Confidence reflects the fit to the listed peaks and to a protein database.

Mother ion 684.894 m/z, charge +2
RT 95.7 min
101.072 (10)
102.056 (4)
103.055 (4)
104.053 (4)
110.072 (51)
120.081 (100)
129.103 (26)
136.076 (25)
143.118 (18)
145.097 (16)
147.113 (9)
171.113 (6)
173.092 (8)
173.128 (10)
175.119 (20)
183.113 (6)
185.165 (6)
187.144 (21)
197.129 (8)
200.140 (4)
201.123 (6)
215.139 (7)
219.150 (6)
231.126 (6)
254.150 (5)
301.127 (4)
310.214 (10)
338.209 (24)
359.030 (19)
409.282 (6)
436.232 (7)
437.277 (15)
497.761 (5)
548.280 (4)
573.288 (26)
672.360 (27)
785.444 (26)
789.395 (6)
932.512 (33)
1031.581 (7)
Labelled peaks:
* 101.072 = immonium Q
* 110.072 = immonium H
* 120.081 = immonium F
* 175.119 = y1
* 197.129 = a2
* 310.214 = a3
* 338.209 = b3
* 409.282 = a4
* 436.232 = y3
* 437.277 = b4
* 573.288 = y4
* 672.360 = y5
* 785.444 = y6
* 932.512 = y7
* 1031.581 = y8
Ranking: {"[Gln->pyro-Glu]-QLIVFLVHNFR": "confident, 99%"}
Modifications: cyclisation to pyroglutamate on the N-terminus | Elemental formula: C67H101N17O14 | Monoisotopic mass: 1367.7714 Da | Backbone bonds with an ion: 7 of 10 | Residues whose order the peaks leave open: Q1-I3, N9-F10

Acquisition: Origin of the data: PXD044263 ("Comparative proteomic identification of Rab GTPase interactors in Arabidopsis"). Organism: Arabidopsis thaliana. Sample conditions: strain: Col-0; material: roots; treatment: naphthyl acetic acid; dose: 5 µM; time: 3 days after treatment (17 days growth); medium: 0.3x Murashige and Skoog, 1% sucrose, liquid; extract: anti-GFP co-immunoprecipitation of crosslinked microsomes. Enzyme: trypsin. The peptides were measured on Q Exactive.